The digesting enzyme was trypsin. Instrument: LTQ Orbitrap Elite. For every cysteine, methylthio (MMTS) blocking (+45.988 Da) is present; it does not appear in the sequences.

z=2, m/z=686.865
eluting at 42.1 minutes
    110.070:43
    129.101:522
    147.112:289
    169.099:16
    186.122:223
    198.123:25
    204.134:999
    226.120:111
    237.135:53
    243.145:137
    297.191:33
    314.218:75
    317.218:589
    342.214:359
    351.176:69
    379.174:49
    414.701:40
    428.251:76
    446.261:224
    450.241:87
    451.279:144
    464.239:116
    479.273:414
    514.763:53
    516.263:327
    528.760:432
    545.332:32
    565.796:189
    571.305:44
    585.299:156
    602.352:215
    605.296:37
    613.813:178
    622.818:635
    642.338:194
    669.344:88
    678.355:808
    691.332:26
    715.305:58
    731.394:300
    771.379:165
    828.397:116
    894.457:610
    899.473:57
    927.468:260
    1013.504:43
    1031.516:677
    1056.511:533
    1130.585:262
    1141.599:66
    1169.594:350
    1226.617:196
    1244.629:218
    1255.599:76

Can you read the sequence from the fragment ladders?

With m/z 686.865 and charge 2+, the precursor has a neutral mass of 1371.715 Da.

Stepping through the y ions from the C-terminus, beginning from water plus a proton (19.018):
y1 147.112: +128.094 = K
y2 204.134: +57.022 = G
y3 317.218: +113.084 = L/I
y4 446.261: +129.043 = E
y5 545.332: +99.071 = V
y6 602.352: +57.020 = G
y7 731.394: +129.042 = E
y8 894.457: +163.063 = Y
y9 1031.516: +137.059 = H
y10 1130.585: +99.069 = V
y11 1244.629: +114.044 = N
How far from the last y ion to MH+? 128.09 = K

b series from the N-terminal end, starting value H+ (1.007):
b2 243.145: +242.138 = a gap (could be E + L/I, or K + N, in either order)
b3 342.214: +99.069 = V
b4 479.273: +137.059 = H
b5 642.338: +163.065 = Y
b6 771.379: +129.041 = E
b7 828.397: +57.018 = G
b8 927.468: +99.071 = V
b9 1056.511: +129.043 = E
b10 1169.594: +113.083 = L/I
b11 1226.617: +57.023 = G
From the last b ion to the whole peptide (MH+, less water): 128.10 = K

Match = KNVHYEGVELGK, mass (calc.) = 1371.715 Da. Caveat: nothing in these steps tells L from I.

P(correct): 99%
Fragment assignments:
| m/z | ion |
|---|---|
| 147.112 | y1 |
| 204.134 | y2 |
| 317.218 | y3 |
| 446.261 | y4 |
| 545.332 | y5 |
| 602.352 | y6 |
| 731.394 | y7 |
| 894.457 | y8 |
| 1031.516 | y9 |
| 516.263 | y9^2+ |
| 1130.585 | y10 |
| 565.796 | y10^2+ |
| 1244.629 | y11 |
| 622.818 | y11^2+ |
| 243.145 | b2 |
| 342.214 | b3 |
| 479.273 | b4 |
| 642.338 | b5 |
| 771.379 | b6 |
| 828.397 | b7 |
| 414.701 | b7^2+ |
| 927.468 | b8 |
| 464.239 | b8^2+ |
| 1056.511 | b9 |
| 528.760 | b9^2+ |
| 1169.594 | b10 |
| 585.299 | b10^2+ |
| 1226.617 | b11 |
| 613.813 | b11^2+ |
| 129.101 | y1-18 |
| 186.122 | y2-18 |
| 428.251 | y4-18 |
| 1013.504 | y9-18 |
| 226.120 | b2-17 |
| 605.296 | b11-17^2+ |
| 314.218 | a3 |
| 451.279 | a4 |
| 899.473 | a8 |
| 1141.599 | a10 |
| 678.355 | p-17^2+ |
| 237.135 | internal VH |
| 351.176 | internal NVH |
| 110.070 | Imm-H |